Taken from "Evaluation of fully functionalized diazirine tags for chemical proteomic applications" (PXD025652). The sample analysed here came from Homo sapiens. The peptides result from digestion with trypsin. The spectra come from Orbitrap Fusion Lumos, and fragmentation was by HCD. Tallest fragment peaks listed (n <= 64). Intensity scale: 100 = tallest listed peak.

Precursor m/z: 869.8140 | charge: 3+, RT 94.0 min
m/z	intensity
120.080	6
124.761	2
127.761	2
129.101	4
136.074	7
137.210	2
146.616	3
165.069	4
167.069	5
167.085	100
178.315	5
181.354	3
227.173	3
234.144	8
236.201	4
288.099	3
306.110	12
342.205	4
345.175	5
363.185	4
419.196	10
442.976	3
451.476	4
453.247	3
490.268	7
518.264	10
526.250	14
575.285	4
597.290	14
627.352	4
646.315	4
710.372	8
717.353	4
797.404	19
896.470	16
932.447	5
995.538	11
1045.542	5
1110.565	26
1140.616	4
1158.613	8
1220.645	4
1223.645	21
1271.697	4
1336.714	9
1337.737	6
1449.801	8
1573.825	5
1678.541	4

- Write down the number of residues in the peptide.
  Residues: 26.

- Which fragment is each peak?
  129.101 y1-H2O; 136.074 immonium Y; 227.173 internal IL; 234.144 y2; 288.099 b3-H2O; 306.110 b3; 345.175 y3-H2O; 363.185 y3; 419.196 b4; 490.268 a5; 518.264 b5; 526.250 y4; 575.285 b6; 597.290 y5; 646.315 b7; 710.372 y6; 717.353 b8; 797.404 y7; 896.470 y8; 932.447 b11; 995.538 y9; 1045.542 b12; 1110.565 y10; 1140.616 b13-H2O; 1158.613 b13; 1223.645 y11; 1271.697 b14; 1336.714 y12; 1449.801 y13

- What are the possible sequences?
  GTM[Oxidation]IVGAATGGILLLLDVVSLAYESK, confident, 99%

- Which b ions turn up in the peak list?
  b3, b4, b5, b6, b7, b8, b11, b12, b13 and b14.

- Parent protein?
  Apolipoprotein L2 (APOL2, Q9BQE5), residues 271 to 296.

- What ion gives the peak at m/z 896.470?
  Ion y8 is the peak at m/z 896.470: the last 8 residues (VSLAYESK), charge 1+.

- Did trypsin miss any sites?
  Missed sites: 0.